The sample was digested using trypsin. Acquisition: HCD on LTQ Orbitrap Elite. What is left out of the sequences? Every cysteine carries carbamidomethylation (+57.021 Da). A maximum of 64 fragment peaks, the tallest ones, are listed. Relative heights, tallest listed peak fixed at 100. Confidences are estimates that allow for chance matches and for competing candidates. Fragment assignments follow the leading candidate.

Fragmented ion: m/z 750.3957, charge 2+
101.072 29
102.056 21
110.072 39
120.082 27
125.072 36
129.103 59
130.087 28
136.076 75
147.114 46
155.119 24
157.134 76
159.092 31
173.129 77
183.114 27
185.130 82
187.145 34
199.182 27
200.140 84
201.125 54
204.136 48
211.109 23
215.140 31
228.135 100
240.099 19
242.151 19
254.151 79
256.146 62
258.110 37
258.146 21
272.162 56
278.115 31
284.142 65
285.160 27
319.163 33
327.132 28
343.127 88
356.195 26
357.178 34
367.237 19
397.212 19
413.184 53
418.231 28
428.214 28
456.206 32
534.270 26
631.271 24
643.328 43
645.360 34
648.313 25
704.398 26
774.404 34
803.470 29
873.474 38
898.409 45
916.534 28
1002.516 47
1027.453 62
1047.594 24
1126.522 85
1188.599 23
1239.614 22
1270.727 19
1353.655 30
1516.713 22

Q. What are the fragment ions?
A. 228.135 -> internal GAV | 129.103 -> y1-H2O | 413.184 -> internal PWE | 204.136 -> y2 | 1002.516 -> y10 | 147.114 -> y1 | 643.328 -> y12++ | 873.474 -> y9 | 258.110 -> internal EGA | 645.360 -> y7 | 357.178 -> internal VEGA | 187.145 -> a2 | 774.404 -> y8 | 319.163 -> y3 | 159.092 -> imm(W) | 215.140 -> b2 | 130.087 -> y1-NH3 | 418.231 -> y4 | 1188.599 -> y11 | 102.056 -> imm(E) | 240.099 -> internal EGA-H2O

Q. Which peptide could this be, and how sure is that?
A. {"ITPWEVEGAVVDGK": 0.99}

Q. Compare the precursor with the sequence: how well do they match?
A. Error +6.7 ppm vs. calculated m/z 750.3907.

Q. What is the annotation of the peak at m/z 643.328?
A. m/z 643.328 corresponds to y12++, i.e. the last 12 residues (PWEVEGAVVDGK), charge 2+.

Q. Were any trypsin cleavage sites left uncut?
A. Missed cleavages: none.

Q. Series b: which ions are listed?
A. b2.